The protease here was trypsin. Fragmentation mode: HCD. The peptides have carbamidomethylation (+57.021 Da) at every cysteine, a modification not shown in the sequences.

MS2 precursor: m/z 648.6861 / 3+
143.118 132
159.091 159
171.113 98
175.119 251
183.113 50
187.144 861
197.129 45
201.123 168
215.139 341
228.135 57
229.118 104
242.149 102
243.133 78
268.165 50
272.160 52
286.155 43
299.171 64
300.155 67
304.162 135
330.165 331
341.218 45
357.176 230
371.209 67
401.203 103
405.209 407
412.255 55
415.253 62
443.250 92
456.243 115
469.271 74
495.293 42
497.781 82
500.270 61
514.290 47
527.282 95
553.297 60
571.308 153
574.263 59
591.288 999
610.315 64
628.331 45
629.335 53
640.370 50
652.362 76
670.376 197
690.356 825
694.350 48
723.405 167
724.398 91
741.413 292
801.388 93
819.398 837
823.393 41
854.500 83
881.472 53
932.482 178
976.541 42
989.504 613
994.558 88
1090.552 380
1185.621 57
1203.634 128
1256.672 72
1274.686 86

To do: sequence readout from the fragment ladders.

The uncharged mass of the precursor at m/z 648.6861 (3+) is 1943.036 Da.

y series, C-terminal end first, starting from the mass of water plus a proton (19.018):
y1 175.119: +156.101 = R
y2 304.162: +129.043 = E
y3 405.209: +101.047 = T
y4 591.288: +186.079 = W
y5 690.356: +99.068 = V
y6 819.398: +129.042 = E
y7 932.482: +113.084 = L/I
y8 989.504: +57.022 = G
y9 1090.552: +101.048 = T
y10 1203.634: +113.082 = L/I
Beyond the last y ion, up to the whole peptide (MH+): 740.41 = an unread stretch

Stepping through the b ions from the N-terminus, beginning from a proton (1.007):
b2 215.139: +214.132 = a gap that fits L/I + T (order open)
b3 330.165: +115.026 = D
b4 443.250: +113.085 = L/I
b5 571.308: +128.058 = Q
b6 670.376: +99.068 = V
b7 741.413: +71.037 = A
b8 854.500: +113.087 = L/I

Reading, N- to C-terminus: [214.132 Da]DLQVALTGLEVWTER (unresolved stretches are given as masses). L is written for L/I.

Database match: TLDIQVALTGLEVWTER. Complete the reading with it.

TL weighs 214.132, for the gap of 214.132.
The peptide's calculated mass is 1943.036 Da.

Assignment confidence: 99%
Ions assigned:
| m/z | ion |
|---|---|
| 143.12 | internal VA-28 |
| 159.09 | immonium W |
| 171.11 | internal VA |
| 175.12 | y1 |
| 187.14 | a2 |
| 197.13 | b2-18 |
| 201.12 | internal LD-28 |
| 215.14 | b2 |
| 228.14 | internal QV |
| 229.12 | internal LD |
| 242.15 | internal IQ |
| 243.13 | internal LE |
| 272.16 | internal LTG |
| 286.16 | internal VW |
| 299.17 | internal QVA |
| 300.16 | internal GLE |
| 304.16 | y2 |
| 330.17 | b3 |
| 341.22 | internal IQV |
| 357.18 | internal DIQ |
| 401.20 | internal TGLE |
| 405.21 | y3 |
| 412.26 | internal IQVA |
| 415.25 | a4 |
| 443.25 | b4 |
| 456.24 | internal DIQV |
| 553.30 | b5-18 |
| 571.31 | b5 |
| 574.26 | y4-17 |
| 591.29 | y4 |
| 652.36 | b6-18 |
| 670.38 | b6 |
| 690.36 | y5 |
| 723.41 | b7-18 |
| 741.41 | b7 |
| 801.39 | y6-18 |
| 819.40 | y6 |
| 854.50 | b8 |
| 932.48 | y7 |
| 989.50 | y8 |
| 994.56 | b10-18 |
| 1090.55 | y9 |
| 1185.62 | y10-18 |
| 1203.63 | y10 |
| 1256.67 | y11-18 |